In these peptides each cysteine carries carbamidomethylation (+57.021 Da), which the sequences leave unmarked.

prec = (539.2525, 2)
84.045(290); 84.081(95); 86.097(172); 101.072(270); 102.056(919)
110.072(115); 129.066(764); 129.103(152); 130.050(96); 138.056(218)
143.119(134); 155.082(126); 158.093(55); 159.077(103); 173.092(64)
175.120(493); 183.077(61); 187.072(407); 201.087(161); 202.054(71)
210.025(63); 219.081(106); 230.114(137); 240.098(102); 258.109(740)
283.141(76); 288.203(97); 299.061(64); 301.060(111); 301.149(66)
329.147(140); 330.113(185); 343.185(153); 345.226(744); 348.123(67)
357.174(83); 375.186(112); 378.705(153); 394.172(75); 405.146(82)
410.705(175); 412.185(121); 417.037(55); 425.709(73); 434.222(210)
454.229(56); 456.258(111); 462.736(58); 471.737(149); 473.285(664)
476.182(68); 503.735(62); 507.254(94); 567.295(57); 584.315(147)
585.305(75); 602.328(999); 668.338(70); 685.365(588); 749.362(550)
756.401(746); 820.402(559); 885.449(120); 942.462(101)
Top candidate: AGEAM[Oxidation]EQGLR 99%
Modified residues: oxidation on M5; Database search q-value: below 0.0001; Neutral mass: 1076.490 Da; Order taken from the database: none
Peaks accounted for: 84.045 -> E-H2O immonium; 86.097 -> L/I immonium; 101.072 -> a2; 102.056 -> E immonium; 129.066 -> b2; 158.093 -> y1-NH3; 159.077 -> int. GE-CO; 173.092 -> int. EA-CO; 175.120 -> y1; 183.077 -> int. EA-H2O; 187.072 -> int. GE; 201.087 -> int. EA; 219.081 -> int. AM[Oxidation]; 230.114 -> a3; 240.098 -> b3-H2O; 258.109 -> b3; 288.203 -> y2; 301.149 -> a4; 329.147 -> b4; 330.113 -> int. EAM[Oxidation]-H2O; 343.185 -> y6-CH4SO^2; 345.226 -> y3; 348.123 -> int. EAM[Oxidation]; 375.186 -> y6^2; 378.705 -> y7-CH4SO^2; 405.146 -> int. M[Oxidation]EQ; 410.705 -> y7^2; 412.185 -> b5-CH4SO; 456.258 -> y4-NH3; 471.737 -> y9-CH4SO^2; 473.285 -> y4; 476.182 -> b5; 503.735 -> y9^2; 507.254 -> prec-CH4SO^2; 584.315 -> y5-H2O; 585.305 -> y5-NH3; 602.328 -> y5; 685.365 -> y6-CH4SO; 749.362 -> y6; 756.401 -> y7-CH4SO; 820.402 -> y7; 885.449 -> y8-CH4SO; 942.462 -> y9-CH4SO

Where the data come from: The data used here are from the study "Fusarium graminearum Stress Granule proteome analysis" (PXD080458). In terms of species, the sample is from Fusarium graminearum. Sample details: extract: stress granule-enriched fraction. The proteins had been digested by trypsin. Acquisition was done on Q Exactive.